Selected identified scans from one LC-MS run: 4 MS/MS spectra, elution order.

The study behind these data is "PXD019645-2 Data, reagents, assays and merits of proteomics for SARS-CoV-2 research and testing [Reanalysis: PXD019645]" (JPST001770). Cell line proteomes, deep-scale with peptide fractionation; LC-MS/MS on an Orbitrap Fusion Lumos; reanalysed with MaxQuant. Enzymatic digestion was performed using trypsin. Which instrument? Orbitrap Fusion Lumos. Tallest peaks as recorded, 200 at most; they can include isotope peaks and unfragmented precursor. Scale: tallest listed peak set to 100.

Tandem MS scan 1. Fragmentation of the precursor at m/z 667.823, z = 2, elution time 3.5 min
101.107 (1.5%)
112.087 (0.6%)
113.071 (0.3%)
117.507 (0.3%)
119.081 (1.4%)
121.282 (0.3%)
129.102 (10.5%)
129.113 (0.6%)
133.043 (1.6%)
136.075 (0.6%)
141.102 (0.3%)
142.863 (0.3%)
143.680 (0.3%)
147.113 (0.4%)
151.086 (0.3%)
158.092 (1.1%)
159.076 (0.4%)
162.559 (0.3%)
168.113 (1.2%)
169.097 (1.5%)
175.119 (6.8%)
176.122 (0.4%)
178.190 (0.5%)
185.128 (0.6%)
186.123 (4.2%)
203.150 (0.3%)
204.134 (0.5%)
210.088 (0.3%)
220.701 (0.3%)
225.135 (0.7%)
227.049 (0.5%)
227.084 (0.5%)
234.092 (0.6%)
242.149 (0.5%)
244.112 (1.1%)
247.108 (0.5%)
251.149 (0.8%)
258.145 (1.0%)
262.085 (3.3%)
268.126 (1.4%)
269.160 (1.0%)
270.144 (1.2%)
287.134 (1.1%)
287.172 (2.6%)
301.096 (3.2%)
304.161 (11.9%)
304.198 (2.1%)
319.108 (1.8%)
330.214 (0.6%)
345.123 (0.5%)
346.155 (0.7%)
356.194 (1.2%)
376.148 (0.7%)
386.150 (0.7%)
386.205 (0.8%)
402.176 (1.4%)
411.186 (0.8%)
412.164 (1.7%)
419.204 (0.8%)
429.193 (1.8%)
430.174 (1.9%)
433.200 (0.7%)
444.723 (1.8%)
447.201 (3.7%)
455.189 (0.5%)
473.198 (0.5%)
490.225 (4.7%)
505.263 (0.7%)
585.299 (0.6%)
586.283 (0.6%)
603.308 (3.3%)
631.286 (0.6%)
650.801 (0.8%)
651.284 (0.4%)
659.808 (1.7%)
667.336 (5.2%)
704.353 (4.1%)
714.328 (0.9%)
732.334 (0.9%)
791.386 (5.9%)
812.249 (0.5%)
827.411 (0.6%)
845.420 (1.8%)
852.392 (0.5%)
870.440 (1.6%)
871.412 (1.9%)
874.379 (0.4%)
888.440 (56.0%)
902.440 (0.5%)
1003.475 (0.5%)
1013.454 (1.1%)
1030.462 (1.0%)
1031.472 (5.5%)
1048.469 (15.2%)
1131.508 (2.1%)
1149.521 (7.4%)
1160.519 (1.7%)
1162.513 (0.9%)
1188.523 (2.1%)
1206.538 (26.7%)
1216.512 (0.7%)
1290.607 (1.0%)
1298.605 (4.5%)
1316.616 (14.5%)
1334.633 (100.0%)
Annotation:
1334.633 → precursor
888.440 → y8
1206.538 → y11
1048.469 → y9
304.161 → y2
1149.521 → y10
175.119 → y1
791.386 → y7
1031.472 → b10
490.225 → y4
186.123 → b2
704.353 → y6
447.201 → b4
262.085 → TC[Carbamidomethyl] internal
603.308 → y5
301.096 → GTC[Carbamidomethyl]-H2O internal
287.172 → b3
1131.508 → y10-H2O
1188.523 → y11-H2O
430.174 → b4-NH3
871.412 → y8-NH3
845.420 → b8
444.723 → y8++
429.193 → b4-H2O
319.108 → GTC[Carbamidomethyl] internal
1160.519 → b11
133.043 → imm(C(cam))
169.097 → b2-NH3
101.107 → a1
168.113 → b2-H2O
270.144 → b3-NH3
158.092 → y1-NH3
287.134 → y2-NH3
1030.462 → y9-H2O
269.160 → b3-H2O
732.334 → b7
714.328 → b7-H2O
419.204 → a4
433.200 → y3
129.113 → imm(R)
631.286 → b6
112.087 → imm(R-NH3)
585.299 → y5-H2O
586.283 → y5-NH3
234.092 → TC[Carbamidomethyl]-CO internal
827.411 → b8-H2O
902.440 → b9
345.123 → C[Carbamidomethyl]PS internal
473.198 → y4-NH3
176.122 → y1 13C
159.076 → GT internal
Putative peptide: KGTC[Carbamidomethyl]PSTLGEER
Conf.: 0.99

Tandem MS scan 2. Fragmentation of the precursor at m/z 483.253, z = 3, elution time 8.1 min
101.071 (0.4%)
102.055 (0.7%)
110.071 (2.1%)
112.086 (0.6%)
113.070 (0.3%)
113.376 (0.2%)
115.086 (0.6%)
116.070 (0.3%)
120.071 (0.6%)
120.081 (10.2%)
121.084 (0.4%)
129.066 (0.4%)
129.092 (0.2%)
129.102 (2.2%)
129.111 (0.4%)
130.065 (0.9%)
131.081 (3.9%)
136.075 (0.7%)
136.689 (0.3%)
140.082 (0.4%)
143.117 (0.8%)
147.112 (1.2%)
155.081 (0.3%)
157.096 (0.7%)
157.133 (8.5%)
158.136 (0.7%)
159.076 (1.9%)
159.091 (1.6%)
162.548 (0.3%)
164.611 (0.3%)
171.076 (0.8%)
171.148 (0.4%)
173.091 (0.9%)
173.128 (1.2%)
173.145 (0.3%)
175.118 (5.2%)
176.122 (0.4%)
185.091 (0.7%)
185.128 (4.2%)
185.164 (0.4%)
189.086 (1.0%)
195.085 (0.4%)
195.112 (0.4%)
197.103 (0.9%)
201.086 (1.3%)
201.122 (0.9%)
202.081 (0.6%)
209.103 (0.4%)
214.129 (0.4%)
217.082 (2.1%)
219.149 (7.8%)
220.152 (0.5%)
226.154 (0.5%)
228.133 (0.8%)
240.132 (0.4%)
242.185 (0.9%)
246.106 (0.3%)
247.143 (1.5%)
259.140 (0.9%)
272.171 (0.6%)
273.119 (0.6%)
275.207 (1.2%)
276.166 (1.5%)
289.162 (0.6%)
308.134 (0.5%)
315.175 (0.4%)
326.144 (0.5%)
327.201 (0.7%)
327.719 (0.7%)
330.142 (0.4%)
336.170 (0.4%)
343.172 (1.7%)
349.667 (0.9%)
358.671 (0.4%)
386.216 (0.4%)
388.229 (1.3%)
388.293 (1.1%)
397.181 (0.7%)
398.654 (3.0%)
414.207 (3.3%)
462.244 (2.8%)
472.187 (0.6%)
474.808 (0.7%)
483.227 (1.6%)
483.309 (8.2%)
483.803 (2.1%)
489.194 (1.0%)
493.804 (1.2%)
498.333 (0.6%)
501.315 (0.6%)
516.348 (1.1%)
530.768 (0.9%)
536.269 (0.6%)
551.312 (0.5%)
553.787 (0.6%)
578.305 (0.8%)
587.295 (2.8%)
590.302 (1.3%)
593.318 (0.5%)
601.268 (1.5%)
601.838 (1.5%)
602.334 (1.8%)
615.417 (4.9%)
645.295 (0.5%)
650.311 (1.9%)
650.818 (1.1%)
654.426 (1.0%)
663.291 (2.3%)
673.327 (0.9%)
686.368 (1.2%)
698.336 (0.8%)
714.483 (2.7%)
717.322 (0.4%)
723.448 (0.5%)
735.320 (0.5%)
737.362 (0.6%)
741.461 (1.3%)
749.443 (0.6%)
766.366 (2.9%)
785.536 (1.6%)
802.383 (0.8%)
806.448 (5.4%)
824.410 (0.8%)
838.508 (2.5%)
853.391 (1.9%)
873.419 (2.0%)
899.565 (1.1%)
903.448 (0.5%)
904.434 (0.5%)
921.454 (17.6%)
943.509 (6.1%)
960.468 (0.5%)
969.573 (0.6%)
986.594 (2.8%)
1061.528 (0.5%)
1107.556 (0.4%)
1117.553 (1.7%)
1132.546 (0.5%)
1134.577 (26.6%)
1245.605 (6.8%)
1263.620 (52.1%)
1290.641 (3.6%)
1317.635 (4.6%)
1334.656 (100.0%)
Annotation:
1334.656 → y11
1263.620 → y10
1134.577 → y9
921.454 → y7
120.081 → imm(F)
157.133 → a2
1245.605 → y10-H2O
175.118 → y1
1317.635 → y11-NH3
185.128 → b2
414.207 → AEGR internal
462.244 → y3
1117.553 → y9-NH3
343.172 → EGR internal
159.091 → imm(W)
276.166 → y2
590.302 → y4
201.086 → AE internal
173.091 → AE-CO internal
530.768 → y8-NH3++
259.140 → y2-NH3
102.055 → imm(E)
157.096 → PS-CO internal
185.091 → PS internal
158.136 → a2 13C
112.086 → imm(R-NH3)
904.434 → y7-NH3
903.448 → y7-H2O
214.129 → GR internal
101.071 → imm(Q)
121.084 → imm(F) 13C
176.122 → y1 13C
Putative peptide: IAEGRPSFQWTR
Conf.: 0.99

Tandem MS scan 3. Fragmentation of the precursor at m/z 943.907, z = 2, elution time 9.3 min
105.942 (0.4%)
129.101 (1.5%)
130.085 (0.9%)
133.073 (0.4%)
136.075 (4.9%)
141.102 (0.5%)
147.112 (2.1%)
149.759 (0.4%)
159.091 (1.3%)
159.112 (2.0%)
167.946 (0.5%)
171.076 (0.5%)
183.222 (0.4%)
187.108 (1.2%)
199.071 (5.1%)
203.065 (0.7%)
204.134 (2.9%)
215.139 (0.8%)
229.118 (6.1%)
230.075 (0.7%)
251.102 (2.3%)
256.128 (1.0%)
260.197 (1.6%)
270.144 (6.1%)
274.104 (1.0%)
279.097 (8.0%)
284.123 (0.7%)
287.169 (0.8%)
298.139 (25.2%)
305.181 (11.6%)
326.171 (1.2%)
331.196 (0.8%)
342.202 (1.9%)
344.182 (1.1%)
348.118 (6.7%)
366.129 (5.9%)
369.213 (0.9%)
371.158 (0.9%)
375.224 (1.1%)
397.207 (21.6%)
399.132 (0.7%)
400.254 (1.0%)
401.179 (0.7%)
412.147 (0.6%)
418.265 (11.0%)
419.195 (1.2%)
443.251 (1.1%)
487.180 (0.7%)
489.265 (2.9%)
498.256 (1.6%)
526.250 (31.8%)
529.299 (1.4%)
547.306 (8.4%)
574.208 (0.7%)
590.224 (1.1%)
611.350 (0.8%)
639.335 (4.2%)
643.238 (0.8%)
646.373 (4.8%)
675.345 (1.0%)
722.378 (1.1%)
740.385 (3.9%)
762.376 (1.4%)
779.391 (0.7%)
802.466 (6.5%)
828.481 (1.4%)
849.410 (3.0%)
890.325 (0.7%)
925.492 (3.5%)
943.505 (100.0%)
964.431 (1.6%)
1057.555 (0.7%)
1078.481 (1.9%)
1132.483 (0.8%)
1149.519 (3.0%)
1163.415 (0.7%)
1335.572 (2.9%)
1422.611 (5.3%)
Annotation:
279.097 → b2
348.118 → b3-H2O
366.129 → b3
1422.611 → y13
136.075 → imm(Y)
1149.519 → y10
849.410 → y7
1335.572 → y12
489.265 → y4
251.102 → a2
147.112 → y1
1078.481 → y9
964.431 → y8
260.197 → y2
129.101 → y1-H2O
762.376 → y6
159.091 → imm(W)
375.224 → y3
274.104 → SGE internal
675.345 → y5
130.085 → y1-NH3
1132.483 → y10-NH3
Putative peptide: YDSVSGEANDSSWNDIK
Conf.: 0.99

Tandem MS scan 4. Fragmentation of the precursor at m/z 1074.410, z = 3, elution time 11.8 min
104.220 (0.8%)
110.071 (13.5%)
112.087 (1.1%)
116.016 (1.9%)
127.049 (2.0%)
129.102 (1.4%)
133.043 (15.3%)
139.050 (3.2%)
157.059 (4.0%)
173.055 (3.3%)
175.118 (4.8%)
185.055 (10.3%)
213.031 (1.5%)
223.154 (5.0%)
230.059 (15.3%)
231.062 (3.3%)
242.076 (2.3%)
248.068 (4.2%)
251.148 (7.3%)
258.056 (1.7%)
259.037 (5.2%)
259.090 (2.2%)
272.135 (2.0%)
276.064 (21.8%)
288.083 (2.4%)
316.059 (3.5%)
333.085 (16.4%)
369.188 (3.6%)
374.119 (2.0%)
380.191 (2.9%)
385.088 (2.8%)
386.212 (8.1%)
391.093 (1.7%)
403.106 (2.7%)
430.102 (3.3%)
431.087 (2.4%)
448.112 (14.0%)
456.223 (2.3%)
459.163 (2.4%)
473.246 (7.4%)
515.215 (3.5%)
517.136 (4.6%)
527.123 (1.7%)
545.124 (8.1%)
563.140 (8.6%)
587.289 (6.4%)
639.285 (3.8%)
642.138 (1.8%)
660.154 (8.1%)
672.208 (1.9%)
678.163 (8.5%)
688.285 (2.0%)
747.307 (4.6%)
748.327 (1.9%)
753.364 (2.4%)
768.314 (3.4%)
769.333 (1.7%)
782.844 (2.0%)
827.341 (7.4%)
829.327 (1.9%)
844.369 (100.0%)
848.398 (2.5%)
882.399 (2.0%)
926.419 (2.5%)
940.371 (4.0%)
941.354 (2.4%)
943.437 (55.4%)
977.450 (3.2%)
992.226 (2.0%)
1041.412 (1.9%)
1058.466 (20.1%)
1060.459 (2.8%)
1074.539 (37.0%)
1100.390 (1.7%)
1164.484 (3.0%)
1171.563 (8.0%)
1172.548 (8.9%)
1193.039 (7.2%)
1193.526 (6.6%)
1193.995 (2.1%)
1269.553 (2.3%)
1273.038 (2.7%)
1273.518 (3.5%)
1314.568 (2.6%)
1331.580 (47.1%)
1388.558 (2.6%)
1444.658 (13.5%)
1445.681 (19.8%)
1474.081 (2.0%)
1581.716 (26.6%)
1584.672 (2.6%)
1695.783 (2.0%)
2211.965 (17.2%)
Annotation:
844.369 → y7
943.437 → y8
1331.580 → y11
1581.716 → y13
276.064 → b2
1058.466 → y9
2211.965 → y19
333.085 → b3
133.043 → a1
448.112 → b4
110.071 → imm(H)
1444.658 → y12
563.140 → b5
678.163 → b6
545.124 → b5-H2O
660.154 → b6-H2O
386.212 → y3
827.341 → y7-NH3
473.246 → y4
251.148 → LH internal
587.289 → y5
223.154 → LH-CO internal
175.118 → y1
248.068 → a2
369.188 → y3-NH3
231.062 → DD internal
430.102 → b4-H2O
173.055 → DG internal
380.191 → ELH internal
403.106 → DGDD internal
926.419 → y8-NH3
288.083 → DGD internal
459.163 → PC[Carbamidomethyl]NS internal
456.223 → y4-NH3
259.090 → EE internal
272.135 → y2-NH3
374.119 → DEE internal
992.226 → b9-H2O
782.844 → y13-NH3++
258.056 → b2-H2O
112.087 → imm(R-NH3)
Putative peptide: C[Carbamidomethyl]DGDDDC[Carbamidomethyl]GDGSDEELHLC[Carbamidomethyl]LDVPC[Carbamidomethyl]NSPNR
Conf.: 0.99